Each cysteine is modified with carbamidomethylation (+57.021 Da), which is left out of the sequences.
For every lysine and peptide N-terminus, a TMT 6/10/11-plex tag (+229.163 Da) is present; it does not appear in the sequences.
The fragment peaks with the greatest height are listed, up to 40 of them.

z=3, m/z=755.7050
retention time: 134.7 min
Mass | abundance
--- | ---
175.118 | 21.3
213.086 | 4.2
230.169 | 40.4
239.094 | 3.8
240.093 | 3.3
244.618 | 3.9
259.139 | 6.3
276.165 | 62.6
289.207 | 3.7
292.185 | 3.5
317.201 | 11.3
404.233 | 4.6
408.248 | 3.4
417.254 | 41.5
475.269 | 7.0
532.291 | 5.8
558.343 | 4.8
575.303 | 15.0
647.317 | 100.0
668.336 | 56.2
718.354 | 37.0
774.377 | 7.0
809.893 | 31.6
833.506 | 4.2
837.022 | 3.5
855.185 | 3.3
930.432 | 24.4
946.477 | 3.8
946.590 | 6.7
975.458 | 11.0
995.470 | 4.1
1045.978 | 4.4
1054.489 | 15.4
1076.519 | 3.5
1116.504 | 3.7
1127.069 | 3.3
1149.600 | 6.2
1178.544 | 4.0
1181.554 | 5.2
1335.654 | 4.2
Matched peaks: 175.118 (y1 +R), 276.165 (y2 +T), 833.506 (y5 +KAE), 417.254 (y5++), 1149.600 (y9), 575.303 (y9++), 1335.654 (y11 +GE), 668.336 (y11++), 774.377 (y13++ +PD), 809.893 (y14++ +A), 317.201 (b1 +S), 404.233 (b2 +S), 475.269 (b3 +A), 532.291 (b4 +G), 647.317 (b5 +D), 718.354 (b6 +A), 930.432 (b8 +PD), 1116.504 (b10 +GE), 995.470 (b17++), 259.139 (y2-NH3), 408.248 (y5-H2O++), 289.207 (a1), 213.086 (internal PD), 558.343 (internal KAE), 230.169 (cleaved tag)
Proposed peptide: SSAGDAPDGEGSGDKAETR 0.99
Mods: only the fixed ones | Elemental formula: C85[13C]8H151N25[15N]2O38 | Share of listed intensity explained: 87% | Bond coverage: 11 of 18 | Protein: 1,3-beta-glucan synthase (CHLRE_13g574900v5, A0A2K3CZX6) | Location: 1250-1268 | Observed mass: 2264.093 Da

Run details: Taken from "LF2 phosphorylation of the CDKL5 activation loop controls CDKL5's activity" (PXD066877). Species sampled: Chlamydomonas reinhardtii. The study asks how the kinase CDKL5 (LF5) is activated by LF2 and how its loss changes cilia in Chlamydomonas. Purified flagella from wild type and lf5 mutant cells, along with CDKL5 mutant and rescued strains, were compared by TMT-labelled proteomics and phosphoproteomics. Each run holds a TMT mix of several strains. Sample conditions: method: TMT 6-plex, Q Exactive Plus. The peptides result from digestion with trypsin. Fragmented by HCD.